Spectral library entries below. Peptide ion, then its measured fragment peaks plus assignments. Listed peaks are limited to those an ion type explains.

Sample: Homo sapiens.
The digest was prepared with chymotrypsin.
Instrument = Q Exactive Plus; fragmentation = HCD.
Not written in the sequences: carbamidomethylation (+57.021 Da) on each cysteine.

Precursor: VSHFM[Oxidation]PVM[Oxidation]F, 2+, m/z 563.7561
110.07|0.347 [imm. H]
120.08|1.000 [imm. F]
166.09|0.470 [y1]
249.12|0.408 [y2-CH4SO]
295.11|0.086 [y2-H2O]
309.64|0.077 [b5²⁺]
313.12|0.500 [y2]
324.17|0.163 [b3]
344.17|0.220 [internal M[Oxidation]PV]
358.16|0.148 [b6²⁺]
407.70|0.249 [b7²⁺]
443.24|0.080 [a4]
471.24|0.138 [b4]
481.21|0.088 [b8²⁺]
509.24|0.087 [y4]
519.20|0.078 [internal SHFM[Oxidation]]
531.75|0.077 [parent-CH4SO²⁺]
554.27|0.085 [b5-CH4SO]
618.27|0.681 [b5]
786.40|0.138 [a7]
814.39|0.293 [b7]
897.43|0.079 [b8-CH4SO]
Confidence: high, 99%

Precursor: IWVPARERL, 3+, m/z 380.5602
112.09|0.021 [imm. R-NH3]
132.10|0.015 [y1]
159.09|0.101 [imm. W]
272.18|0.092 [a2]
288.20|0.031 [y2]
300.17|0.052 [b2]
362.71|0.151 [y6-NH3²⁺]
371.22|0.288 [y6²⁺]
412.24|0.019 [y7-NH3²⁺]
417.24|0.013 [y3]
420.76|0.556 [y7²⁺]
505.28|0.013 [y8-NH3²⁺]
513.79|1.000 [y8²⁺]
610.34|0.025 [internal PARER]
627.36|0.035 [y5-NH3]
724.41|0.132 [y6-NH3]
741.44|0.094 [y6]
Confidence: high, 99%